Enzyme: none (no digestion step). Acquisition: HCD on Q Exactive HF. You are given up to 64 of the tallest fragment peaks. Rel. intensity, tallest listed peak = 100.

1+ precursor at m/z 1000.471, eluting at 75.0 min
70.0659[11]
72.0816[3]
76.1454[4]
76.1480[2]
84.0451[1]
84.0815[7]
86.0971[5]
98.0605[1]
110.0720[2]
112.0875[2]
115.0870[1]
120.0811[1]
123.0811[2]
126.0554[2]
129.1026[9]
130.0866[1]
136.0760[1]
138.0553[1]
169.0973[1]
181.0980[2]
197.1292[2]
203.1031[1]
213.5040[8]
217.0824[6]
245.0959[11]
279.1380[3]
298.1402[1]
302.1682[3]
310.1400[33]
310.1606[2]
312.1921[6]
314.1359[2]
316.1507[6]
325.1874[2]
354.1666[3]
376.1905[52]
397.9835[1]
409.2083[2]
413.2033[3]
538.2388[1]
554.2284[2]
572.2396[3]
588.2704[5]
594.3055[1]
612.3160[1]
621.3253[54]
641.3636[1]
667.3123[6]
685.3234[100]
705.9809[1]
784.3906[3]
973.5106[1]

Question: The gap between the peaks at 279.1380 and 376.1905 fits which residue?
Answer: The step is 97.0525; proline (P) has residue mass 97.0528 and matches it.

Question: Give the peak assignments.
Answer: {"279.1380": "y2", "376.1905": "y3", "588.2704": "y5", "685.3234": "y6", "784.3906": "y7", "217.0824": "b2", "316.1507": "b3", "413.2033": "b4", "312.1921": "y3-CH4SO", "621.3253": "y6-CH4SO", "667.3123": "y6-H2O", "197.1292": "int. VP", "245.0959": "int. PM[+15.9949]", "310.1400": "int. PPD", "409.2083": "int. VPPD", "554.2284": "int. PPDPM[+15.9949]", "70.0659": "immonium P", "72.0816": "immonium V", "84.0451": "immonium E-H2O", "86.0971": "immonium L/I"}

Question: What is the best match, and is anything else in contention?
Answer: SEVPPDPM[+15.9949]L 99%

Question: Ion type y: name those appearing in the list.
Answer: y2, y3, y5, y6 and y7.

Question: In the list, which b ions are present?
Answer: b2, b3 and b4.

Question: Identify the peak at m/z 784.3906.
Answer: m/z 784.3906 corresponds to y7, i.e. the last 7 residues (VPPDPML), charge 1+.

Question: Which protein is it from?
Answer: Nicotinate phosphoribosyltransferase (NAPRT, Q6XQN6), residues 222 to 230.